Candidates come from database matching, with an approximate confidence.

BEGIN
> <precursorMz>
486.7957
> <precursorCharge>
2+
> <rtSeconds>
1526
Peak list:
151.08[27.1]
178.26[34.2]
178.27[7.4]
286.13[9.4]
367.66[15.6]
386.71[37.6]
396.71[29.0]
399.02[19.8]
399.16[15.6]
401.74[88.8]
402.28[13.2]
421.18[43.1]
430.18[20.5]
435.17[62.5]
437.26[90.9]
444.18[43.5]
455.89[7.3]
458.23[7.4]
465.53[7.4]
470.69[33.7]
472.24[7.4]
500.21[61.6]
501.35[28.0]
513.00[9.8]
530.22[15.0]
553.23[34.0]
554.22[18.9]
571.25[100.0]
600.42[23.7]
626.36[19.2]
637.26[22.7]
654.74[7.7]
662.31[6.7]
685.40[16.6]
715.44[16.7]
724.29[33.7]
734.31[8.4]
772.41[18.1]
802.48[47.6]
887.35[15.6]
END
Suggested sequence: VASDVVRKV (confidence 99%)
PTMs: none
Calculated mass: 971.5764 Da
Mass error: +0.5 ppm
Protein: Glypican-1 (GPC1, P35052)
Neutral mass: 971.577 Da
Order taken from the database: R7-V9
Annotated peaks: 437.26 y8^2 | 401.74 y7^2 | 802.48 y7 | 501.35 y4 | 600.42 y5 | 715.44 y6 | 402.28 y3 | 472.24 b5

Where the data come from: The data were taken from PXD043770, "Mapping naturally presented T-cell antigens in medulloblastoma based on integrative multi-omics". The sample is from Homo sapiens. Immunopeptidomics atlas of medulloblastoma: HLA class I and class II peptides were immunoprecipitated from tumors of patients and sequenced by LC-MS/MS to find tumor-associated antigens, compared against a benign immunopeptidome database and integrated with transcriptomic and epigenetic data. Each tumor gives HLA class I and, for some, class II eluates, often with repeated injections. Digestion protocol: none (no protease). Spectra were recorded on Orbitrap Fusion Lumos using CID fragmentation.